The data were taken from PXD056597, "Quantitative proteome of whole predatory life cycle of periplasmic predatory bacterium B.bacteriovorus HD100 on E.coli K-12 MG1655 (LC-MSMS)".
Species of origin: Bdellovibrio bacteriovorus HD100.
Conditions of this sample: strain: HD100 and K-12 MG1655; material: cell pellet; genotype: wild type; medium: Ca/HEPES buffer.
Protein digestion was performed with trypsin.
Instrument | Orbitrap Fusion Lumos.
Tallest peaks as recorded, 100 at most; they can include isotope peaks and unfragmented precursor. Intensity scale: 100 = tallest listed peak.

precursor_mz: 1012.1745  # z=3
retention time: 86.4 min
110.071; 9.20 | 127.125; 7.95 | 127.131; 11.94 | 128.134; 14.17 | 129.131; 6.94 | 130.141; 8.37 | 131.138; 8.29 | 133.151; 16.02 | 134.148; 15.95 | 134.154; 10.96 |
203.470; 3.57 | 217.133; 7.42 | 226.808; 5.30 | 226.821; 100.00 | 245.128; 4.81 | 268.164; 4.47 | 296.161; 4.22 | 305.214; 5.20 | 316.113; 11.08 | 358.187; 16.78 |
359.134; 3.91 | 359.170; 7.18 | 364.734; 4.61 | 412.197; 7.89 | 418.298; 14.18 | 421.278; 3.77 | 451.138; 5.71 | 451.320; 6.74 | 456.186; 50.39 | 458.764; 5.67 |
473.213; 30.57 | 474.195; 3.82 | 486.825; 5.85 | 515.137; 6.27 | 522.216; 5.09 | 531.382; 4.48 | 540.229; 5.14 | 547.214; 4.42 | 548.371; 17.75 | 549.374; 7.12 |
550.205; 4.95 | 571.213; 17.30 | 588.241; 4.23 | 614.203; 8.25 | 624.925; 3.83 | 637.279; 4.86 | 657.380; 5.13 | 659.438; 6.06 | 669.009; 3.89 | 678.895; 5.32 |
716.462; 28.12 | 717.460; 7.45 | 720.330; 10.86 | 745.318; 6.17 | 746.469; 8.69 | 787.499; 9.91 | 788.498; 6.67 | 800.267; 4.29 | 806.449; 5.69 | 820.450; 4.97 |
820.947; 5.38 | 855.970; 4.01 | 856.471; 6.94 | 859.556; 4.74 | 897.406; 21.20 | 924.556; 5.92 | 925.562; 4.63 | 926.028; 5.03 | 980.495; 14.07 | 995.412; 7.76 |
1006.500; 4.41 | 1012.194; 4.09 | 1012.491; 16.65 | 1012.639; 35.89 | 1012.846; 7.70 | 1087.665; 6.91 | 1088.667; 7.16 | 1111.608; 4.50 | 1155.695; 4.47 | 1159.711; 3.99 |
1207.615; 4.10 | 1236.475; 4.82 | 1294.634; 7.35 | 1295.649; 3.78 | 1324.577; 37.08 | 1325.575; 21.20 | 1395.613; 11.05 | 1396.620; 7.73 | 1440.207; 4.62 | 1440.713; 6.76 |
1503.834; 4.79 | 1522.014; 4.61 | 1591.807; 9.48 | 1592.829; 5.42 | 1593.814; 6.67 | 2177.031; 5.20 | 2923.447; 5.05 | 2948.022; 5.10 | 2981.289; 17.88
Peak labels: 720.330 = y5, 1324.577 = y11, 1395.613 = y12, 418.298 = b1, 531.382 = b2, 659.438 = b3, 746.469 = b4, 859.556 = b5, 1087.665 = b7, 820.450 = b12²⁺, 855.970 = b13²⁺, 1006.500 = p-NH3³⁺, 110.071 = immonium H, 305.214 = tag ion, 127.125 = reporter ion, 127.131 = reporter ion, 128.134 = reporter ion, 129.131 = reporter ion, 130.141 = reporter ion, 131.138 = reporter ion, 133.151 = reporter ion, 134.148 = reporter ion, 134.154 = reporter ion, 820.947 = b12²⁺ M+1, 856.471 = b13²⁺ M+1, 1088.667 = b7 M+1, 1325.575 = y11 M+1, 1396.620 = y12 M+1
Possible sequences:
1. [+304.2071]-ILQSILDANTEHAPAYGTDEWTER - strong, 90%
Mods: a TMTpro tag on the N-terminus
Molecular formula: C127[13C]7H205N33[15N]2O45
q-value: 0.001
Source protein: Low specificity L-threonine aldolase protein (lta, Q6MM36)
Precursor neutral mass: 3033.502 Da